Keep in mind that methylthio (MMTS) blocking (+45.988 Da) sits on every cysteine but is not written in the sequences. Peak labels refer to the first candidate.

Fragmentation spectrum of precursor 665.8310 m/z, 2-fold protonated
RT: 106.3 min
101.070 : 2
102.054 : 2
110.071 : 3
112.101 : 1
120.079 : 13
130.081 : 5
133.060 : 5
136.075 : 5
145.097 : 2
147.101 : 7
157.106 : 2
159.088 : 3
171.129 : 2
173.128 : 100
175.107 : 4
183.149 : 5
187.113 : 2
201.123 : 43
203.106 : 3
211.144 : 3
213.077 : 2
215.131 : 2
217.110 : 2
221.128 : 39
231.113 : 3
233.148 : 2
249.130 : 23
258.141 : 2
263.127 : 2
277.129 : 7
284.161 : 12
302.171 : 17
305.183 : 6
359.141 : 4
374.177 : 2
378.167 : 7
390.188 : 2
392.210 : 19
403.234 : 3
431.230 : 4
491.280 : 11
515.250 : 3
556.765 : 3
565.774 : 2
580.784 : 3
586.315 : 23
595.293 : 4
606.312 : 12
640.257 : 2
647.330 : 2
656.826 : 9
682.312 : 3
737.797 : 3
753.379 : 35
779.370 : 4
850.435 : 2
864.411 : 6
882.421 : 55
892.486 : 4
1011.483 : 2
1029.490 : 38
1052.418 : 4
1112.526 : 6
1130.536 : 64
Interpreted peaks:
y3 +GTK: 305.18
y4 +S: 392.21
y5 +V: 491.28
y6 +D: 606.31
y7 +F: 753.38
y8 +E: 882.42
y9 +F: 1029.49
y9++: 515.25
y10 +T: 1130.54
y10++: 565.77
b2 +SI: 201.12
b3 +T: 302.17
y8-H2O: 864.41
y9-H2O: 1011.48
y10-H2O: 1112.53
y10-H2O++: 556.77
b3-H2O: 284.16
b4-H2O: 431.23
a2: 173.13
p-H2O++: 656.83
internal-TFE: 378.17
E immonium: 102.05
F immonium: 120.08
Candidate peptides:
  SITFEFDVSGTK (99%)
PTMs: none | Calculated monoisotopic mass: 1329.6452 Da | Precursor mass error: +1.7 ppm | Bonds covered: 8 of 11 | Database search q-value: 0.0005 | Neutral mass: 1329.647 Da

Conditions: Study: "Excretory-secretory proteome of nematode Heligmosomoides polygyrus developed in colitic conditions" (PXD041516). The specimen is from Heligmosomoides polygyrus bakeri. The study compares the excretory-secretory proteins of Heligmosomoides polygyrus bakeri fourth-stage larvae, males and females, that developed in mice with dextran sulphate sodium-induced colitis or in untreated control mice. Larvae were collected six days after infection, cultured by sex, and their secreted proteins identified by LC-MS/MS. Experimental condition: material: excretory-secretory products; time: L4 stage (6 days post infection). The digest was prepared with trypsin. The data come from LTQ Orbitrap Elite.